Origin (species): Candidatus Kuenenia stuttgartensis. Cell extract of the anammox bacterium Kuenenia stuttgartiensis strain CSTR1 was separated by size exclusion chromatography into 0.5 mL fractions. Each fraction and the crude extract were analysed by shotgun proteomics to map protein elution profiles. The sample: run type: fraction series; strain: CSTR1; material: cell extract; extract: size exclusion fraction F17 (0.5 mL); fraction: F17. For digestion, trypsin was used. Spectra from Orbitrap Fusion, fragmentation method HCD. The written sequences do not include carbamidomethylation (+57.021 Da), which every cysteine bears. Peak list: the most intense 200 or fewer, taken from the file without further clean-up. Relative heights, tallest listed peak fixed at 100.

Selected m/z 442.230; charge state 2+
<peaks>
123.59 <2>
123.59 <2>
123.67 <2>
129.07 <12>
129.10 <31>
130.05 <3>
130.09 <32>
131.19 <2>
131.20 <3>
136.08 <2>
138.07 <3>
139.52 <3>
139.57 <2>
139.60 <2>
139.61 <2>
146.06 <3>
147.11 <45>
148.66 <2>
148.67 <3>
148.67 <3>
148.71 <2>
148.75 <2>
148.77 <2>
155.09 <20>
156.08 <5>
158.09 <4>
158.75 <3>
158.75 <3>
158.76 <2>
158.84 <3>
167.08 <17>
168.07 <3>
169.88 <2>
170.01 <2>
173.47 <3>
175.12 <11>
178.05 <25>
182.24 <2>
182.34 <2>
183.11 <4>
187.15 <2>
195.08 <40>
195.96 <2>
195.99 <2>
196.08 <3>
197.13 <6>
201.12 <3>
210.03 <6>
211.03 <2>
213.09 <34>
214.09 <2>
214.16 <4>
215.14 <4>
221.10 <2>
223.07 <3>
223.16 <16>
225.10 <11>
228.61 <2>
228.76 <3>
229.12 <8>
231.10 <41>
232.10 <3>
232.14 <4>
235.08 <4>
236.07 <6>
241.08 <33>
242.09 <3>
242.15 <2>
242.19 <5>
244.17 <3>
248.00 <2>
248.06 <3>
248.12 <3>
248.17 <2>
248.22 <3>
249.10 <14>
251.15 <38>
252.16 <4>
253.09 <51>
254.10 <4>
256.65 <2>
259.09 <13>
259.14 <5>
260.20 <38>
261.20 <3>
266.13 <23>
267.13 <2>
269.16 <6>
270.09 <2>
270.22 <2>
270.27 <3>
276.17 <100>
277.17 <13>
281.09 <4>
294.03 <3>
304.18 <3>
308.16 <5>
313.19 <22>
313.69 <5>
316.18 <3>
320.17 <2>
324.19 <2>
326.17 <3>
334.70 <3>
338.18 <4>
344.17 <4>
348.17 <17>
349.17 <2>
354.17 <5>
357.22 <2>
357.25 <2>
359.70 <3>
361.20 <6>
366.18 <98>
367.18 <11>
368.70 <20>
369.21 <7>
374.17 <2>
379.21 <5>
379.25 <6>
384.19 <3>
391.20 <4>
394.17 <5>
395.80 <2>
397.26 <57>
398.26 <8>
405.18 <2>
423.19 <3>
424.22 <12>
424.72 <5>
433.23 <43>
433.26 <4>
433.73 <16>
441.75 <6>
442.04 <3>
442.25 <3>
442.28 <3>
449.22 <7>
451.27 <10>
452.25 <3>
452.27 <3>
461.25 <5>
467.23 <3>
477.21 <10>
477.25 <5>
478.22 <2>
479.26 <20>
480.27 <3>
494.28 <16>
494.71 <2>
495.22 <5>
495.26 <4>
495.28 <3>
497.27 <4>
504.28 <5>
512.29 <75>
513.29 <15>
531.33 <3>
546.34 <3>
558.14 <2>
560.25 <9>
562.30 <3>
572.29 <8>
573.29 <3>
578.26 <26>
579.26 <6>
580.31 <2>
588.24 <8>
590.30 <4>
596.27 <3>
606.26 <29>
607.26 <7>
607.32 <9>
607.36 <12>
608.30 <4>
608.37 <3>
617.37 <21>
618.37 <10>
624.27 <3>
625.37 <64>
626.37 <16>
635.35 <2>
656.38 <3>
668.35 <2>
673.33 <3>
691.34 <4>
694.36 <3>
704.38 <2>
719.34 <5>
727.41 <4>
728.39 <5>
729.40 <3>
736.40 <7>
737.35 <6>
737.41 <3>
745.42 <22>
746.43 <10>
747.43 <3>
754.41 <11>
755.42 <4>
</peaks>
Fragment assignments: {"129.10": "y1-H2O", "130.09": "y1-NH3", "147.11": "y1", "231.10": "a2", "232.10": "a2 13C", "241.08": "b2-H2O", "242.09": "b2-H2O 13C", "242.19": "y2-H2O", "256.65": "y4++", "259.09": "b2", "260.20": "y2", "261.20": "y2 13C", "304.18": "y5-H2O++", "313.19": "y5++", "313.69": "y5++ 13C", "354.17": "b3-H2O", "366.18": "internal LDH", "367.18": "internal LDH 13C", "368.70": "y6-H2O++", "369.21": "y6-H2O++ 13C", "379.25": "y3-H2O", "397.26": "y3", "398.26": "y3 13C", "433.23": "parent-H2O++", "433.73": "parent-H2O++ 13C", "479.26": "internal LDHL", "480.27": "internal LDHL 13C", "494.28": "y4-H2O", "495.22": "internal ELDH", "495.26": "y4-NH3", "512.29": "y4", "513.29": "y4 13C", "596.27": "a5", "606.26": "b5-H2O", "607.26": "b5-H2O 13C", "607.36": "y5-H2O", "608.37": "y5-H2O 13C", "624.27": "b5", "625.37": "y5", "626.37": "y5 13C", "719.34": "b6-H2O", "736.40": "y6-H2O", "737.35": "b6", "737.41": "y6-H2O 13C", "754.41": "y6", "755.42": "y6 13C"}
Candidate: EELDHLK
P(correct): 0.99
Chemical formula: C38H62N10O14; Theoretical neutral mass: 882.4447 Da; Explained intensity: 46%; Organism: Kuenenia stuttgartiensis; Cleavage: one end was not made by the enzyme